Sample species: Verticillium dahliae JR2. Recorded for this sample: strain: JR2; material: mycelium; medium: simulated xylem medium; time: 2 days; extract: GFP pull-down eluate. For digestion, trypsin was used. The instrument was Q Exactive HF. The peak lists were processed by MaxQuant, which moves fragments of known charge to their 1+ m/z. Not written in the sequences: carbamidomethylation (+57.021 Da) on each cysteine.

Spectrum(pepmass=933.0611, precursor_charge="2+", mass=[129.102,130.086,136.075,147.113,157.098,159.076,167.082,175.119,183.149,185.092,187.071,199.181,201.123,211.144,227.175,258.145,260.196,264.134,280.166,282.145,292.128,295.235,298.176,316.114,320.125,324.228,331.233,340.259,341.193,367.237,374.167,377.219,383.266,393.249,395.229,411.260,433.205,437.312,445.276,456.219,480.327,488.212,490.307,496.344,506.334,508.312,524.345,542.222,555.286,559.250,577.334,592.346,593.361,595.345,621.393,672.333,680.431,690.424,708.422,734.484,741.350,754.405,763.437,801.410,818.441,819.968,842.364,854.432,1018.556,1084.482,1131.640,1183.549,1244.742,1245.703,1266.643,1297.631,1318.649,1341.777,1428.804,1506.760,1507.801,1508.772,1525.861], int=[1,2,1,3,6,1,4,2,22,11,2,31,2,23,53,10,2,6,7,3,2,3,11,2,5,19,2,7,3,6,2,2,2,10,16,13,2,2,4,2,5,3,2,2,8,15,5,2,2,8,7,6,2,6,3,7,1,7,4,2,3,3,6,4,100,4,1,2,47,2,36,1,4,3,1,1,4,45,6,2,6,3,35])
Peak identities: y1 (147.113), y2 (260.196), y3 (331.233), y4 (445.276), y5 (592.346), y7 (818.441), y9 (1018.556), y10 (1131.640), y11 (1244.742), y12 (1341.777), y13 (1428.804), y14 (1525.861), y14 2+ (763.437), y15 2+ (819.968), b2 (227.175), b3 (340.259), b4 (437.312), b5 (524.345), b6 (621.393), b7 (734.484), y1-H2O (129.102), y1-NH3 (130.086), y7-NH3 (801.410), b5-H2O (506.334), a2 (199.181), int PS-CO (157.098), int PS-H2O (167.082), int LP-CO (183.149), int PS (185.092), int LS (201.123), int LP (211.144), int PSP-H2O (264.134), int LPS-H2O (280.166), int PSP (282.145), int LPS (298.176), int LLP (324.228), int LPSP (395.229), int LLPS (411.260), int PEFN (488.212), int PSPIL (508.312), int PEFNA (559.250), int PSPILS (595.345), int PEFNAI (672.333)
Likeliest peptide: LLLPSPILSIPEFNAIK (almost certain)
PTMs: none; Intensity explained: 83%; Bonds covered: 13 of 16; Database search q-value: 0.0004; Order taken from the database: S9-I10, P11-E12